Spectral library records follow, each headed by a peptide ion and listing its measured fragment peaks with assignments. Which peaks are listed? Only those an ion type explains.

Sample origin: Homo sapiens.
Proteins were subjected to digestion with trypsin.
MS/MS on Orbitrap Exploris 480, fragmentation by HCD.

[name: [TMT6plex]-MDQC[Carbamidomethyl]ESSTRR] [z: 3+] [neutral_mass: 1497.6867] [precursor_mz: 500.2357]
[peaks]
{476.238, 100} b2
{175.119, 76} y1
{604.296, 73} b3
{589.306, 55} y5-NH3
{133.043, 46} imm. C(cam)
{230.170, 36} whole tag
{502.273, 29} y4-NH3
{512.234, 28} y8²⁺
{303.670, 27} y5²⁺
{112.087, 26} imm. R-NH3
{718.350, 22} y6-NH3
{361.209, 20} b1
{764.326, 18} b4
{878.376, 18} y7-NH3
{503.724, 17} y8-NH3²⁺
{606.327, 12} y5
{494.234, 11} precursor-H2O³⁺
{415.242, 10} y3-NH3
{569.744, 10} y9²⁺
{158.092, 9} y1-NH3
{893.370, 9} b5
{1121.459, 8} y9-NH3
{519.298, 7} y4
{735.374, 6} y6
{314.193, 6} y2-NH3
$$$$
Confidence: near certain

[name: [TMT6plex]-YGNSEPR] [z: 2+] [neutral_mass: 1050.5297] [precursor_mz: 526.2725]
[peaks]
{272.171, 100} y2
{175.119, 40} y1
{230.170, 37} whole tag
{255.144, 32} y2-NH3
{780.378, 17} b5
{564.296, 16} b3
{651.328, 13} b4
{623.336, 12} a4
{158.092, 8} y1-NH3
{393.231, 6} b1
{659.313, 6} y6
{112.087, 6} imm. R-NH3
{365.239, 5} a1
{763.357, 4} b5-NH3
{450.251, 3} b2
{254.162, 3} y2-H2O
{136.076, 3} imm. Y
$$$$
Confidence: near certain

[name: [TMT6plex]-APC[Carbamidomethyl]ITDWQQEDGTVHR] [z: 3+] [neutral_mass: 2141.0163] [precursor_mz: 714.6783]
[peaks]
{159.092, 100} imm. W
{887.449, 68} b6
{558.291, 56} b3
{569.316, 48} y5
{175.119, 34} y1
{301.207, 33} b1
{230.170, 29} whole tag
{941.444, 27} y8
{813.384, 23} y7
{684.342, 22} y6
{671.375, 21} b4
{110.071, 20} imm. H
{924.424, 16} y8-NH3
{643.380, 14} a4
{1053.481, 14} y9-NH3 13C
{1052.482, 14} y9-NH3
{312.179, 13} y2
{772.424, 11} b5
{273.213, 10} a1
{1070.504, 10} y9 13C
{295.151, 9} y2-NH3
{1069.504, 9} y9
{274.119, 9} C[Carbamidomethyl]I internal
{530.297, 8} a3
{258.088, 7} PC[Carbamidomethyl] internal
{1073.528, 7} b7
{587.245, 7} PC[Carbamidomethyl]ITD internal
{411.247, 7} y3
{923.432, 5} y8-H2O
{302.114, 5} DW internal
{1046.538, 5} a7 13C
{795.372, 5} y7-H2O
{552.289, 4} y5-NH3
{667.319, 4} y6-NH3
{315.144, 4} WQ internal
{217.082, 4} TD internal
{1045.529, 4} a7
{371.176, 3} PC[Carbamidomethyl]I internal
$$$$
Confidence: near certain

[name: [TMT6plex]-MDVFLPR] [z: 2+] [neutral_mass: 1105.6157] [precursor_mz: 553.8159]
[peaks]
{722.373, 100} b4
{575.305, 79} b3
{230.171, 78} whole tag
{120.081, 77} imm. F
{631.394, 67} y5
{476.239, 67} b2
{255.145, 46} y2-NH3
{835.462, 38} b5
{175.119, 36} y1
{272.173, 27} y2
{746.419, 21} y6
{112.087, 13} imm. R-NH3
{158.092, 12} y1-NH3
{361.210, 10} b1
{368.232, 9} y3-NH3
{532.326, 9} y4
{547.302, 7} a3
$$$$
Confidence: near certain

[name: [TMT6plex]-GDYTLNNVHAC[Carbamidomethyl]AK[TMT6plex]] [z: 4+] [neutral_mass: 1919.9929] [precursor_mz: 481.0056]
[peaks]
{402.218, 100} b2
{110.071, 71} imm. H
{678.380, 70} y4
{136.076, 63} imm. Y
{376.276, 62} y1
{607.342, 59} y3
{565.282, 56} b3
{447.312, 51} y2
{230.169, 49} whole tag
{666.327, 42} b4
{648.319, 31} b4-H2O
{408.223, 31} y5²⁺
{229.093, 29} NN internal
{815.438, 28} y5
{638.335, 22} a4
{537.288, 20} a3
{133.043, 18} imm. C(cam)
{622.310, 15} b9²⁺
{209.103, 11} HA internal
{571.801, 10} y8²⁺
{342.178, 8} LNN internal
{465.222, 8} NNVH internal
{328.163, 8} NNV internal
{228.134, 7} LN internal
{590.319, 5} y3-NH3
{181.108, 5} HA-CO internal
{237.133, 4} VH internal
$$$$
Confidence: near certain

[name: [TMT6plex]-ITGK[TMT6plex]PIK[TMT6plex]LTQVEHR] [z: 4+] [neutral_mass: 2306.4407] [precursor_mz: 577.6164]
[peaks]
{175.119, 100} y1
{230.170, 97} whole tag
{312.178, 88} y2
{110.071, 68} imm. H
{712.110, 35} b13³⁺ 13C
{343.252, 20} b1
{429.794, 18} b4²⁺
{656.074, 17} y13³⁺ 13C
{666.096, 15} b12³⁺
{711.779, 15} b13³⁺
{590.062, 15} b10³⁺
{315.260, 13} a1
{769.391, 11} y6
{725.438, 11} y10²⁺
{668.345, 10} y5
{655.740, 9} y13³⁺
$$$$
Confidence: near certain